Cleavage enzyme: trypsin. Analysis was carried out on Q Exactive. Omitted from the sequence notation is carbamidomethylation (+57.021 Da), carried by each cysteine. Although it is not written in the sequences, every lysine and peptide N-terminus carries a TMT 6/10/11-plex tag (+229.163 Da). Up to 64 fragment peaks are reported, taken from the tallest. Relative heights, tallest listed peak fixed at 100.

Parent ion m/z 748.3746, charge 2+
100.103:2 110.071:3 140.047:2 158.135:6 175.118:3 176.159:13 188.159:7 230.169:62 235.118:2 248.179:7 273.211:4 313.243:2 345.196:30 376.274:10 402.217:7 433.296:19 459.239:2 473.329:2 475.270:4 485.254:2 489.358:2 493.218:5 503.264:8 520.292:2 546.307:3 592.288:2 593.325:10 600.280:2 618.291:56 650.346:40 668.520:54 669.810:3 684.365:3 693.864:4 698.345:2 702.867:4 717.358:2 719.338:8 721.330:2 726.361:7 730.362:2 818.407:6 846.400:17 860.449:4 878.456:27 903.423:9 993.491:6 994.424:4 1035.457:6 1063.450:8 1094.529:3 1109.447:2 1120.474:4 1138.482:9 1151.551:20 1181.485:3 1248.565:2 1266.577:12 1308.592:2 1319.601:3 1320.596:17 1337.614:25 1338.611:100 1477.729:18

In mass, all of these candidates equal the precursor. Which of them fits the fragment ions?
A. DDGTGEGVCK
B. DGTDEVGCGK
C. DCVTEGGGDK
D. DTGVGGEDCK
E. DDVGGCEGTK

B (DGTDEVGCGK).

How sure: 99%
Assignments: 376.274 (y1); 433.296 (y2); 593.325 (y3); 650.346 (y4); 878.456 (y6); 993.491 (y7); 1094.529 (y8); 1151.551 (y9); 345.196 (b1); 402.217 (b2); 503.264 (b3); 618.291 (b4); 846.400 (b6); 903.423 (b7); 1063.450 (b8); 1120.474 (b9); 860.449 (y6-H2O); 485.254 (b3-H2O); 600.280 (b4-H2O); 475.270 (a3); 818.407 (a6); 1035.457 (a8); 230.169 (intact tag)